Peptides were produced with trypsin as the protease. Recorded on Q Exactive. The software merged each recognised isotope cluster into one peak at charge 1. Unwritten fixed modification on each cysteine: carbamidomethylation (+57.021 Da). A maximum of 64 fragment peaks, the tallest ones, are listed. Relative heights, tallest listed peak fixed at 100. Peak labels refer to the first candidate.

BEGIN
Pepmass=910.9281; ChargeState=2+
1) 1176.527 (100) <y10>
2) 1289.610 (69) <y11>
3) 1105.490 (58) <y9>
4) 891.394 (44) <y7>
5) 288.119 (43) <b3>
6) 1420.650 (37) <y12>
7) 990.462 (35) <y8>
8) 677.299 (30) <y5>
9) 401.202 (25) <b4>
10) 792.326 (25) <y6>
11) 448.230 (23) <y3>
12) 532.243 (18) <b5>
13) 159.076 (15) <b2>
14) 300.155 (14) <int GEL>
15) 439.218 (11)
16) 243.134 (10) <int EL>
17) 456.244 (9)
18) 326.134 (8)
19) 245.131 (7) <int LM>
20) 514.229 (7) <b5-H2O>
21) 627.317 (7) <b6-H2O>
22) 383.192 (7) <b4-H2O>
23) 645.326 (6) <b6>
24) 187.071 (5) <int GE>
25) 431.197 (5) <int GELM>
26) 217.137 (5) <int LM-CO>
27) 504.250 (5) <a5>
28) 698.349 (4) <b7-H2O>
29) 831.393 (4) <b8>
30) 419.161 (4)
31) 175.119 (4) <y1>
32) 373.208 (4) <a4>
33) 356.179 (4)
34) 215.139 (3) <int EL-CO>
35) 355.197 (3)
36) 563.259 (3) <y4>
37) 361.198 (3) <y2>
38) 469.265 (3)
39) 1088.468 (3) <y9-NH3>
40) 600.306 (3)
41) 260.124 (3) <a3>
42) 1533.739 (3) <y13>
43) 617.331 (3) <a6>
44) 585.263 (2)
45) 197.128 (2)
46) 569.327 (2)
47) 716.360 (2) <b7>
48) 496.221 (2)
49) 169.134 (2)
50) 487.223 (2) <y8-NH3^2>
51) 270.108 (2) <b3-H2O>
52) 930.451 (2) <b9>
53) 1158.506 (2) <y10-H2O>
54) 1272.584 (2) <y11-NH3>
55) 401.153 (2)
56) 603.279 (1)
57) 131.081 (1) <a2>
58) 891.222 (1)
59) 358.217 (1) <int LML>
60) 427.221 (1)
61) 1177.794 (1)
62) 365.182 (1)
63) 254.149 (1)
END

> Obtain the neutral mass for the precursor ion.
It comes to 1819.842 Da, via (m/z − 1.00728) × 2.

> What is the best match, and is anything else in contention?
TGELMLADVVDNDSWR
Certainty: 0.99

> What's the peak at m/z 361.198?
m/z 361.198 is y2: the last 2 residues (WR), charge 1+.

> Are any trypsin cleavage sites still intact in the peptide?
No missed sites.

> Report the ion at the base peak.
Peak m/z 1176.527 -> y10: the last 10 residues (ADVVDNDSWR), charge 1+.

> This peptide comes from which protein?
PurE domain-containing protein (NEMVEDRAFT_v1g142804, A7T273), residues 198 to 213.